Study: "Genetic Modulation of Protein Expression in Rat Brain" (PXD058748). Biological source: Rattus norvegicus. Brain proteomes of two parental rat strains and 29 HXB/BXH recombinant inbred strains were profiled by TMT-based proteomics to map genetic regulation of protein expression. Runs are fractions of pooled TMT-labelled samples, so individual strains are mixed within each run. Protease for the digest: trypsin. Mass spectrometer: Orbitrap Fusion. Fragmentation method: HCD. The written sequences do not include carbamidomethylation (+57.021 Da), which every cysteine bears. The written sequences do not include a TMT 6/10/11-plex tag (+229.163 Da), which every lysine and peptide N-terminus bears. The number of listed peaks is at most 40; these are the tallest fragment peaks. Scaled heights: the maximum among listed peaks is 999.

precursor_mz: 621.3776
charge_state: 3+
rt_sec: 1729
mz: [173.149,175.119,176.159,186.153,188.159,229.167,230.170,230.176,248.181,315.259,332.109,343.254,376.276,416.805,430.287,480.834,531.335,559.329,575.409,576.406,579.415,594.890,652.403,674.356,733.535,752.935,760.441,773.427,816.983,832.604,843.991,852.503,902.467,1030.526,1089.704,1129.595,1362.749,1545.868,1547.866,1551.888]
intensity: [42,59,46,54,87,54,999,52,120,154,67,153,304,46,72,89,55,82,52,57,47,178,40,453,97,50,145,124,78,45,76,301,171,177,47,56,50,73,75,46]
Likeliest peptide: LSEDVEQVKK
Est. probability: 0.99
Precursor mass error: -1.0 ppm
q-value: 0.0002
Protein: Syntaxin-1B (Stx1b, P61265)
Location: 46-55
Organism: Rattus norvegicus
Observed mass: 1861.111 Da
Order not fixed by the main ion series: none
Annotated peaks: 376.276 is y1 | 733.535 is y2 | 832.604 is y3 | 416.805 is y3^2+ | 480.834 is y4^2+ | 1089.704 is y5 | 594.890 is y6^2+ | 652.403 is y7^2+ | 760.441 is y9^2+ | 343.254 is b1 | 430.287 is b2 | 559.329 is b3 | 674.356 is b4 | 773.427 is b5 | 902.467 is b6 | 1030.526 is b7 | 1129.595 is b8 | 315.259 is a1 | 531.335 is a3 | 332.109 is internal SED | 230.170 is intact tag